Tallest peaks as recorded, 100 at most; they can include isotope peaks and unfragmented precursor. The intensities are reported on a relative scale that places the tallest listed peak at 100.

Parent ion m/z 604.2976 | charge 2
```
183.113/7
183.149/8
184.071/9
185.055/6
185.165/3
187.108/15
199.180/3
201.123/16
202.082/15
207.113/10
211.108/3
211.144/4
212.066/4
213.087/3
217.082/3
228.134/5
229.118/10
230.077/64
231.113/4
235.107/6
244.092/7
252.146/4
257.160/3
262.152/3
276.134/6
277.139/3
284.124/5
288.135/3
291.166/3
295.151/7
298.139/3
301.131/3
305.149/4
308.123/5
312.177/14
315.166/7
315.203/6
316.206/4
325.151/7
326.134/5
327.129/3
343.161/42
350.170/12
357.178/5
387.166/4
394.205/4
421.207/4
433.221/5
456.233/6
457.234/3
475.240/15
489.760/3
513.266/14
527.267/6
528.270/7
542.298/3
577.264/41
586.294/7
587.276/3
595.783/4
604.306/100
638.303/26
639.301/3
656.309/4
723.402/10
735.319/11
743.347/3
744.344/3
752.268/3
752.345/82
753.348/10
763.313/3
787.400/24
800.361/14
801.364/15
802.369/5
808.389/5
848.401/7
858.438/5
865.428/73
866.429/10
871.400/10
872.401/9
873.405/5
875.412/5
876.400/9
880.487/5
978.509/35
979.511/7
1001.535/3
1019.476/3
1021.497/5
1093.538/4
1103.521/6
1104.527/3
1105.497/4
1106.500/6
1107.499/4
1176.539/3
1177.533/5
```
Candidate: NDLLNYYHR (secure)
Mods: none | Molecular formula: C54H78N16O16 | Calculated mass: 1206.5782 Da | Error: +2.0 ppm | Intensity explained: 47% | Cleavages seen: 7 of 8 | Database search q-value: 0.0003 | Protein: Bacteriochlorophyllide d C-20 methyltransferase (bchU, Q8KGE0) | Location: 4-12 | Taxon: Chlorobaculum tepidum | Stretches of unproven order: H8-R9
Assignments: y5 at 752.345; y6 at 865.428; b2 at 230.077; b3 at 343.161; y7 at 978.509; y4 at 638.303; DL-28 internal at 201.123; y3 at 475.240; a2 at 202.082; y2 at 312.177; y5-17 at 735.319; y5+i at 753.348; y6+i at 866.429; DL internal at 229.118; a3 at 315.166; y6-17 at 848.401; b3-18 at 325.151; y2-17 at 295.151; y7+i at 979.511; b3-17 at 326.134; y6^2 at 433.221; LN internal at 228.134; prec-17^2 at 595.783; y8 at 1093.538; b2-18 at 212.066; y7^2 at 489.760; y4+i at 639.301; YH internal at 301.131

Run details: The sample under study is from Chlorobaculum tepidum TLS. The sample: material: whole cell lysate; time: 20 hours post incubation. For digestion, trypsin was used. Tandem mass spectra were obtained by HCD.